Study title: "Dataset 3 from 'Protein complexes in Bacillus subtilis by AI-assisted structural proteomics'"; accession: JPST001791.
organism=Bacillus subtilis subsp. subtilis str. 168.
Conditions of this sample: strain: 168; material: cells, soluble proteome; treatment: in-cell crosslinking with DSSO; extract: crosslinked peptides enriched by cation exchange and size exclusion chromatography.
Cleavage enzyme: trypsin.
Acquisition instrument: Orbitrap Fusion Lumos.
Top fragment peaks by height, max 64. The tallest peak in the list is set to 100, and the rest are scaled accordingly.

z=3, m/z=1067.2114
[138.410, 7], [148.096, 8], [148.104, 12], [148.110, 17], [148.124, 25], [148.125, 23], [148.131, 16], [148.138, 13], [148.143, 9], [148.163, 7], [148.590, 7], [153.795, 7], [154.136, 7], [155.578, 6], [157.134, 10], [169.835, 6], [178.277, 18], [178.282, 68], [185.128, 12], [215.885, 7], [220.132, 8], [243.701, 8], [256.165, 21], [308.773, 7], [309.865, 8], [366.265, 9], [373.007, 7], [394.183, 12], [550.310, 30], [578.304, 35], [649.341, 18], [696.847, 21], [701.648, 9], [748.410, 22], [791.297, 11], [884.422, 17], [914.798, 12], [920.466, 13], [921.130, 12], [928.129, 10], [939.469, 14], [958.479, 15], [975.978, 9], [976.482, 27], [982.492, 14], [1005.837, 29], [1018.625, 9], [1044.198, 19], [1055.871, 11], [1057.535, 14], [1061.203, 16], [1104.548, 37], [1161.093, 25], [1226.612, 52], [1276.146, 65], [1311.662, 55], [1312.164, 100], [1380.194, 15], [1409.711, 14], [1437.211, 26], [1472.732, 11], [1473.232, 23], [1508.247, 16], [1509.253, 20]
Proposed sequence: ALAAGGHAVMLGSLLAGTSESPGETEIYQGRR
Confidence: 90%
Lower-ranked matches: none
Theoretical neutral mass: 3198.6092 Da
Mass error: +1.0 ppm
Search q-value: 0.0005
Order not shown by the fragments: A1-L2, G12-L14, L15-E20, S21-R32
Fragment ions:
m/z 157.134: a2+
m/z 185.128: b2+
m/z 256.165: b3+
m/z 550.310: a7+
m/z 578.304: b7+
m/z 649.341: b8+
m/z 696.847: y12++
m/z 748.410: b9+
m/z 975.978: y18++
m/z 1005.837: y30+++
m/z 1061.203: prec-H2O+++
m/z 1104.548: y21++
m/z 1161.093: y22++
m/z 1226.612: y23++
m/z 1276.146: y24++
m/z 1311.662: y25++
m/z 1312.164: y25++ 13C
m/z 1380.194: y26++
m/z 1437.211: y28++
m/z 1472.732: y29++
m/z 1473.232: y29++ 13C
m/z 1508.247: y30++